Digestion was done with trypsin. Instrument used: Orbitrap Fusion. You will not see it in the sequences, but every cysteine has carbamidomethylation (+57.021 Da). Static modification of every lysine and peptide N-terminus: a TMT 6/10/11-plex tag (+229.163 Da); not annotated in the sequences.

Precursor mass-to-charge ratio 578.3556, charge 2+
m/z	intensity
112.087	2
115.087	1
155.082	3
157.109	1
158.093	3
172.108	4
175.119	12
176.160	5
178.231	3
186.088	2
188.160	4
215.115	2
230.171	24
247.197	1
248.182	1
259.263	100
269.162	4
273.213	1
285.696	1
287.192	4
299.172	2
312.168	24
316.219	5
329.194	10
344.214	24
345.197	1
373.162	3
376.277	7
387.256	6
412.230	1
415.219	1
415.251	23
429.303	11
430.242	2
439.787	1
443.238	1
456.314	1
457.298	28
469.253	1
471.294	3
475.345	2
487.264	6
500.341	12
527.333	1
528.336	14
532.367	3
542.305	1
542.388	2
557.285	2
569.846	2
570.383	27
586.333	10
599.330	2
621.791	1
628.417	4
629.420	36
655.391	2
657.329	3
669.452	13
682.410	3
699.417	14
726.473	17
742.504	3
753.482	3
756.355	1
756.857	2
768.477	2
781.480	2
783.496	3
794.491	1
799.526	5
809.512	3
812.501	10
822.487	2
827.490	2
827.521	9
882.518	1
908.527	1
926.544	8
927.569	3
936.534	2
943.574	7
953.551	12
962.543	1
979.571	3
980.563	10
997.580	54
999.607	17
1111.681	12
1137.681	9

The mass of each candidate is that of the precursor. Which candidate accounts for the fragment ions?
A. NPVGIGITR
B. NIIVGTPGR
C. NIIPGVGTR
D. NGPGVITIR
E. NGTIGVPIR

B, i.e. NIIVGTPGR. Totals of matched b and y ions: 3 for A, 13 for B, 7 for C, 3 for D and 3 for E.

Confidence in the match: 99%
Assignments: Imm-R-NH3 at 112.087, y1-H2O at 157.109, y1-NH3 at 158.093, y1 at 175.119, y2-NH3 at 215.115, whole tag at 230.171, y3-NH3 at 312.168, a1 at 316.219, y3 at 329.194, b1 at 344.214, y4-H2O at 412.230, a2 at 429.303, y4 at 430.242, b2 at 457.298, y5-H2O at 469.253, y5 at 487.264, a3 at 542.388, p-NH3++ at 569.846, b3 at 570.383, y6 at 586.333, b4 at 669.452, y7 at 699.417, b5 at 726.473, y8-H2O at 794.491, a6 at 799.526, b6-H2O at 809.512, y8 at 812.501, b6 at 827.521